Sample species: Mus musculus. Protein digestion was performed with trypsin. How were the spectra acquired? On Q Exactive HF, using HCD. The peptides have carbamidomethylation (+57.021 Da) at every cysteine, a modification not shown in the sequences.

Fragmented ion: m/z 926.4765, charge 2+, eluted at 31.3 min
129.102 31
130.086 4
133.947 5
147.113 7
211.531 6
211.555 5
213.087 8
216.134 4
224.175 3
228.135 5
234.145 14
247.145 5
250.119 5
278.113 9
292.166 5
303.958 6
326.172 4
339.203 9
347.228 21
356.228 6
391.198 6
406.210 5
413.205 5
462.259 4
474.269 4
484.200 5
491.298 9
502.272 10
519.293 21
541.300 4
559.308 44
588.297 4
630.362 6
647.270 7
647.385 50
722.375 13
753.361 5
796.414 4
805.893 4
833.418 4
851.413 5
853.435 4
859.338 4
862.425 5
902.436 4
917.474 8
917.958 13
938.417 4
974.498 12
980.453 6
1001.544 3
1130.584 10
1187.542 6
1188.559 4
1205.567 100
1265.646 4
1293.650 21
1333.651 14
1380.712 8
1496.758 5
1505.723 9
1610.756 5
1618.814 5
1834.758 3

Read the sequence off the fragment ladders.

The neutral mass is 1850.938 Da for the 2+ precursor at m/z 926.4765.

y series from the C-terminal end, starting value H2O + H+ (19.018):
y1 147.113: +128.095 = K
y2 234.145: +87.032 = S
y3 347.228: +113.083 = L/I
y4 462.259: +115.031 = D
y5 559.308: +97.049 = P
y6 722.375: +163.067 = Y
y7 851.413: +129.038 = E
y8 980.453: +129.040 = E
y10 1205.567: +225.114 = a gap, perhaps P + Q
y11 1333.651: +128.084 = K
y13 1610.756: +277.105 = a gap, perhaps N + Y
Step from the last y ion to MH+: 241.19 = a gap, perhaps K + L/I

From the N-terminus, the b series, with one proton (1.007) as its origin:
b(n) 356.228: +355.221 = a gap that this step does not resolve
b(n) 519.293: +163.065 = Y
b(n) 647.385: +128.092 = K
b(n) 1001.544: +354.159 = a gap that this step does not resolve
b(n) 1130.584: +129.040 = E
b(n) 1293.650: +163.066 = Y
b(n) 1505.723: +212.073 = a gap, perhaps D + P
b(n) 1618.814: +113.091 = L/I
From: last b ion; to: whole peptide (MH+ - H2O); difference: 215.12 = a gap, perhaps K + S

From b 356.228, y 1610.756 and the neutral mass: 114.03 = N

Result: <241.19>NYK<225.114>EEYPDLSK, incomplete where a mass is shown. Leu and Ile weigh the same, so both are written L.

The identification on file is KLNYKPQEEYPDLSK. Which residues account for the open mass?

KL weighs 241.179, for the gap of 241.19.
PQ weighs 225.111, for the gap of 225.114.
Its calculated mass is 1850.941 Da, and the precursor gives 1850.938.

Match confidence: near certain
Assignments: 147.11 y1; 234.15 y2; 347.23 y3; 462.26 y4; 559.31 y5; 722.38 y6; 851.41 y7; 980.45 y8; 1205.57 y10; 1333.65 y11; 1610.76 y13; 805.89 y13++; 862.43 y14++; 356.23 b3; 519.29 b4; 647.39 b5; 1001.54 b8; 1130.58 b9; 1293.65 b10; 1505.72 b12; 753.36 b12++; 1618.81 b13; 853.44 b14++; 129.10 y1-H2O; 130.09 y1-NH3; 216.13 y2-H2O; 541.30 y5-H2O; 833.42 y7-H2O; 1187.54 y10-H2O; 1188.56 y10-NH3; 224.18 b2-H2O; 339.20 b3-NH3; 502.27 b4-NH3; 630.36 b5-NH3; 491.30 a4; 1265.65 a10; 917.47 parent-H2O++; 917.96 parent-NH3++; 213.09 internal PD; 228.14 internal LN; 250.12 internal NY-CO; 278.11 internal NY; 292.17 internal YK; 326.17 internal PDL; 391.20 internal LNY; 406.21 internal NYK; 413.21 internal PDLS; 484.20 internal PQEE; 647.27 internal PQEEY